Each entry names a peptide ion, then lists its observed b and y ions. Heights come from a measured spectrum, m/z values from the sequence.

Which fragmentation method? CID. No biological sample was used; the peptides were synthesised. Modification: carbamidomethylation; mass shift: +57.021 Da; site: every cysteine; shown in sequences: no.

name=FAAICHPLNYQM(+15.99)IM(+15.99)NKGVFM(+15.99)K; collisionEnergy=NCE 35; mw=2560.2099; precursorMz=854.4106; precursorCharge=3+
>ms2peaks
290.150;9 <b3+>
294.148;5 <y2+>
299.157;1 <y5++>
363.204;2 <y6++>
399.192;5 <b7++>
403.234;6 <b4+>
420.226;4 <y7++>
441.217;32 <y3+>
493.744;7 <y8++>
540.285;5 <y4+>
550.286;7 <y9++>
563.265;11 <b5+>
594.287;10 <b10++>
597.307;19 <y5+>
623.803;16 <y10++>
658.316;19 <b11++>
700.324;33 <b6+>
725.401;19 <y6+>
731.834;19 <b12++>
769.364;22 <y12++>
788.376;30 <b13++>
797.376;39 <b7+>
826.386;100 <y13++>
839.444;81 <y7+>
882.928;5 <y14++>
910.460;7 <b8+>
931.454;53 <y15++>
986.480;23 <y8+>
1024.503;16 <b9+>
1061.008;33 <b18++>
1079.999;66 <y17++>
1099.564;15 <y9+>
1134.542;18 <b19++>
1136.541;24 <y18++>
1172.059;18 <y19++>
1187.567;13 <b10+>
1208.059;21 <b20++>
1246.599;3 <y10+>
1315.625;8 <b11+>
1374.658;2 <y11+>
1462.661;5 <b12+>
1537.721;1 <y12+>
1575.745;1 <b13+>
1722.780;1 <b14+>
1764.848;2 <y14+>
1998.960;1 <y16+>

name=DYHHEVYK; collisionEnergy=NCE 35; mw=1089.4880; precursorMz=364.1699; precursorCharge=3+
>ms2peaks
147.113;7 <y1+>
208.582;1 <b3++>
269.647;2 <y4++>
277.111;12 <b4++>
279.098;9 <b2+>
310.176;9 <y2+>
338.177;24 <y5++>
341.633;7 <b5++>
391.167;12 <b6++>
406.706;100 <y6++>
409.245;8 <y3+>
416.156;5 <b3+>
472.698;10 <b7++>
488.238;11 <y7++>
538.287;11 <y4+>
553.215;6 <b4+>
675.346;5 <y5+>
682.258;2 <b5+>
781.326;6 <b6+>
812.405;1 <y6+>
944.390;1 <b7+>

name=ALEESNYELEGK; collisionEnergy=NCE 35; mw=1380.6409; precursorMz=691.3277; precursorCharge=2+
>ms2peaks
185.128;1 <b2+>
204.134;16 <y2+>
314.171;15 <b3+>
333.177;33 <y3+>
369.687;1 <y6++>
426.709;1 <y7++>
443.214;22 <b4+>
446.261;47 <y4+>
470.225;1 <y8++>
530.246;11 <b5+>
534.746;1 <y9++>
575.304;55 <y5+>
599.267;80 <y10++>
644.289;10 <b6+>
655.809;11 <y11++>
738.367;45 <y6+>
807.352;16 <b7+>
852.410;44 <y7+>
936.395;19 <b8+>
939.442;100 <y8+>
1049.479;27 <b9+>
1068.484;86 <y9+>
1178.521;43 <b10+>
1197.527;74 <y10+>
1235.543;5 <b11+>
1310.611;1 <y11+>

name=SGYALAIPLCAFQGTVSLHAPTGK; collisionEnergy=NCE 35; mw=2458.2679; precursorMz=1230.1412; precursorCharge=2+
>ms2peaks
379.161;1 <b4+>
402.235;4 <y4+>
473.272;3 <y5+>
492.245;3 <b5+>
563.282;13 <b6+>
598.325;1 <y12++>
610.331;3 <y6+>
671.859;1 <y13++>
676.366;9 <b7+>
723.415;1 <y7+>
773.419;1 <b8+>
787.393;1 <y15++>
810.447;6 <y8+>
843.935;1 <y16++>
886.503;1 <b9+>
892.462;14 <y17++>
909.515;2 <y9+>
984.522;4 <y19++>
1010.563;2 <y10+>
1029.527;1 <b20++>
1041.064;3 <y20++>
1046.534;1 <b10+>
1067.584;9 <y11+>
1076.583;2 <y21++>
1078.054;1 <b21++>
1117.571;1 <b11+>
1128.578;1 <b22++>
1158.115;1 <y22++>
1186.625;1 <y23++>
1195.643;3 <y12+>
1264.639;1 <b12+>
1342.711;5 <y13+>
1392.698;2 <b13+>
1413.749;5 <y14+>
1449.719;1 <b14+>
1550.767;1 <b15+>
1573.779;5 <y15+>
1649.836;1 <b16+>
1686.863;2 <y16+>
1736.868;1 <b17+>
1783.916;100 <y17+>
1849.952;1 <b18+>
1897.000;6 <y18+>
1968.037;3 <y19+>
1987.011;3 <b19+>

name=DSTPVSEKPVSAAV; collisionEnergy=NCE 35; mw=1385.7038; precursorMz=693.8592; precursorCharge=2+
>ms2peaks
203.066;1 <b2+>
260.160;2 <y3+>
304.114;2 <b3+>
336.208;1 <y7++>
347.193;5 <y4+>
401.167;1 <b4+>
444.245;1 <y9++>
446.261;2 <y5+>
471.232;1 <b9++>
493.779;1 <y10++>
500.235;15 <b5+>
542.306;100 <y11++>
543.314;71 <y6+>
564.283;2 <b11++>
587.267;6 <b6+>
592.830;33 <y12++>
599.801;36 <b12++>
635.320;81 <b13++>
671.409;29 <y7+>
716.310;16 <b7+>
800.451;12 <y8+>
844.405;9 <b8+>
887.483;43 <y9+>
941.457;1 <b9+>
986.552;4 <y10+>
1040.526;21 <b10+>
1083.604;32 <y11+>
1127.558;7 <b11+>
1184.652;1 <y12+>
1198.595;27 <b12+>
1269.632;3 <b13+>
1271.684;1 <y13+>

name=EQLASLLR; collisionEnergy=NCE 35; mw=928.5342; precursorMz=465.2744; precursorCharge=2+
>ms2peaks
175.119;14 <y1+>
258.108;4 <b2+>
280.182;1 <y5++>
288.203;37 <y2+>
336.724;8 <y6++>
371.193;3 <b3+>
401.287;53 <y3+>
442.230;6 <b4+>
488.319;100 <y4+>
529.262;1 <b5+>
559.356;45 <y5+>
642.346;2 <b6+>
672.440;24 <y6+>
755.430;2 <b7+>
800.499;1 <y7+>

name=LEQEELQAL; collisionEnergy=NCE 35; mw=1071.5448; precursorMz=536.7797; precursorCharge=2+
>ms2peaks
203.139;40 <y2+>
243.134;24 <b2+>
331.198;61 <y3+>
371.193;9 <b3+>
444.282;85 <y4+>
500.235;44 <b4+>
573.324;29 <y5+>
629.278;81 <b5+>
702.367;9 <y6+>
742.362;100 <b6+>
830.425;5 <y7+>
870.420;78 <b7+>
941.457;75 <b8+>
959.468;3 <y8+>

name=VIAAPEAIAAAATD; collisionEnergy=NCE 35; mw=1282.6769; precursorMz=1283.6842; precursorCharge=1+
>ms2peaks
448.204;1 <y5+>
581.329;1 <b6+>
632.325;2 <y7+>
652.366;8 <b7+>
703.362;4 <y8+>
765.451;17 <b8+>
832.405;1 <y9+>
836.488;28 <b9+>
907.525;49 <b10+>
929.457;18 <y10+>
978.562;100 <b11+>
1000.495;15 <y11+>
1049.599;94 <b12+>
1071.532;4 <y12+>
1150.647;53 <b13+>

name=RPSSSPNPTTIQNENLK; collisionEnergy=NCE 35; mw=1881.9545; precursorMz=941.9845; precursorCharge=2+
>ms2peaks
341.193;4 <b3+>
374.240;16 <y3+>
412.206;1 <b8++>
428.225;3 <b4+>
462.730;1 <b9++>
480.261;4 <y8++>
503.282;8 <y4+>
513.254;1 <b10++>
515.257;13 <b5+>
530.785;1 <y9++>
612.310;2 <b6+>
617.325;24 <y5+>
633.826;3 <b12++>
636.333;1 <y11++>
684.859;1 <y12++>
726.353;90 <b7+>
728.376;32 <y13++>
745.384;25 <y6+>
755.368;17 <b14++>
812.390;14 <b15++>
815.408;1 <y15++>
823.406;7 <b8+>
858.468;37 <y7+>
863.934;3 <y16++>
868.932;51 <b16++>
924.453;79 <b9+>
959.516;16 <y8+>
1025.501;54 <b10+>
1060.563;4 <y9+>
1138.585;100 <b11+>
1157.616;45 <y10+>
1266.644;60 <b12+>
1271.659;3 <y11+>
1368.712;20 <y12+>
1380.687;21 <b13+>
1455.744;3 <y13+>
1509.729;36 <b14+>
1542.776;3 <y14+>
1623.772;15 <b15+>
1629.808;12 <y15+>
1726.861;6 <y16+>
1736.856;8 <b16+>

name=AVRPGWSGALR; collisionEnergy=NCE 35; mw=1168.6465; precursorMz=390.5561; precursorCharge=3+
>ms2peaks
164.111;1 <b3++>
171.113;12 <b2+>
175.119;6 <y1+>
180.124;1 <y3++>
208.634;5 <y4++>
241.148;1 <b5++>
252.150;54 <y5++>
288.203;17 <y2+>
327.214;16 <b3+>
334.187;42 <b6++>
345.190;4 <y6++>
359.240;24 <y3+>
377.703;78 <b7++>
406.214;15 <b8++>
416.262;88 <y4+>
422.227;15 <y8++>
424.267;1 <b4+>
441.733;12 <b9++>
481.288;7 <b5+>
498.275;6 <b10++>
500.278;100 <y9++>
503.294;52 <y5+>
549.812;9 <y10++>
667.367;24 <b6+>
689.373;1 <y6+>
746.394;1 <y7+>
754.399;2 <b7+>
811.421;1 <b8+>
882.458;1 <b9+>